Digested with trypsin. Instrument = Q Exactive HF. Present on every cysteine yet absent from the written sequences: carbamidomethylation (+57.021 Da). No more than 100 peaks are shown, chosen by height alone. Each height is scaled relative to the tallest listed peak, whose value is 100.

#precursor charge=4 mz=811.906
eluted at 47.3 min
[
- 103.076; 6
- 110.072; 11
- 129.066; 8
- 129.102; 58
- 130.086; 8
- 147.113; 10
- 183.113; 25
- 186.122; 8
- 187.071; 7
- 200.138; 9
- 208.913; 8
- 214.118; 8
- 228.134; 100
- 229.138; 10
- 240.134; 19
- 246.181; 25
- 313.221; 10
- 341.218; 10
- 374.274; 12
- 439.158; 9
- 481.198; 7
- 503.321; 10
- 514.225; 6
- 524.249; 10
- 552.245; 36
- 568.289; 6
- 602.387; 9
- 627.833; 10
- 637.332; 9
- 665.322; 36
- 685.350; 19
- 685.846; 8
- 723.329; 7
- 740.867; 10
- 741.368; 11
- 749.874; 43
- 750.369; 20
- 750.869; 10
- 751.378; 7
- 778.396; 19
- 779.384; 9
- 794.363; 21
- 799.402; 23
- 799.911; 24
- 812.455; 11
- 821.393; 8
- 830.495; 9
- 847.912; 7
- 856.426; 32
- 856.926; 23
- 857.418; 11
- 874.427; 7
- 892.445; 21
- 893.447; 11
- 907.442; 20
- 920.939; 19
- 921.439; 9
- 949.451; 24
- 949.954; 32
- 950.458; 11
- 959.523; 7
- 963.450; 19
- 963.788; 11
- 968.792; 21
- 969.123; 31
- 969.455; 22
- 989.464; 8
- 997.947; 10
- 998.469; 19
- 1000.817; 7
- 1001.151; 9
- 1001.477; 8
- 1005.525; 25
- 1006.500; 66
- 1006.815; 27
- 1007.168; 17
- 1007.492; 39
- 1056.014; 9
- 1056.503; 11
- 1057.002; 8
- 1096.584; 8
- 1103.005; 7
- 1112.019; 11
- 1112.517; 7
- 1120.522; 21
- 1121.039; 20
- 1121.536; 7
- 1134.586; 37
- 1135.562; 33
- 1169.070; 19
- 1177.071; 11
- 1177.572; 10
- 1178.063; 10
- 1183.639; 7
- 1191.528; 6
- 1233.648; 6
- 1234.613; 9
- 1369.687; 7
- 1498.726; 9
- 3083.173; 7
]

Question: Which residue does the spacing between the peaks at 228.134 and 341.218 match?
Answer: The gap equals 113.084 and corresponds to leucine or isoleucine (L/I), which has a residue mass of 113.084.

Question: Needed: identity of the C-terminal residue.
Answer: K (lysine).

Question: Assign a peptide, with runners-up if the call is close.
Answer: AGVLADDHLIEVNGENVEDASHEEVVEKVK (high, 99%)

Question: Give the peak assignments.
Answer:
| m/z | ion |
|---|---|
| 110.07 | imm H |
| 129.07 | b2 |
| 129.10 | y1-H2O |
| 130.09 | y1-NH3 |
| 147.11 | y1 |
| 186.12 | internal VN-CO |
| 187.07 | internal AD |
| 200.14 | a3 |
| 214.12 | internal VN |
| 228.13 | b3 |
| 229.14 | b3 isotope |
| 246.18 | y2 |
| 313.22 | a4 |
| 341.22 | b4 |
| 374.27 | y3 |
| 439.16 | internal ADDH |
| 503.32 | y4 |
| 602.39 | y5 |
| 627.83 | y11++ |
| 685.35 | y12++ |
| 685.85 | y12++ isotope |
| 740.87 | y13-H2O++ |
| 741.37 | y13-NH3++ |
| 749.87 | y13++ |
| 750.37 | y13++ isotope |
| 750.87 | y13++ 2nd isotope |
| 779.38 | b8 |
| 799.40 | y14++ |
| 799.91 | y14++ isotope |
| 830.50 | y7 |
| 847.91 | y15-NH3++ |
| 856.43 | y15++ |
| 856.93 | y15++ isotope |
| 874.43 | b9-H2O |
| 892.45 | b9 |
| 893.45 | b9 isotope |
| 920.94 | y16++ |
| 921.44 | y16++ isotope |
| 949.45 | y17++ |
| 949.95 | y17++ isotope |
| 950.46 | y17++ 2nd isotope |
| 959.52 | y8 |
| 968.79 | y26+++ |
| 969.12 | y26+++ isotope |
| 969.46 | y26+++ 2nd isotope |
| 997.95 | y18-NH3++ |
| 1005.53 | b10 |
| 1006.50 | y18++ |
| 1056.01 | y19++ |
| 1096.58 | y9 |
| 1112.02 | y20-NH3++ |
| 1112.52 | y20-NH3++ isotope |
| 1120.52 | y20++ |
| 1134.59 | b11 |
| 1177.07 | y21++ |
| 1177.57 | y21++ isotope |
| 1178.06 | y21++ 2nd isotope |
| 1183.64 | y10 |
| 1233.65 | b12 |
| 1369.69 | y12 |
| 1498.73 | y13 |

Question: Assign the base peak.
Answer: Identity of m/z 228.134: b3 - the first 3 residues (AGV), charge 1+.

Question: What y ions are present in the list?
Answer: y1, y2, y3, y4, y5, y7, y8, y9, y10, y11, y12, y13, y14, y15, y16, y17, y18, y19, y20, y21 and y26.

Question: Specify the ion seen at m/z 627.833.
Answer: The signal at m/z 627.833 is annotated y11++: the last 11 residues (ASHEEVVEKVK), charge 2+.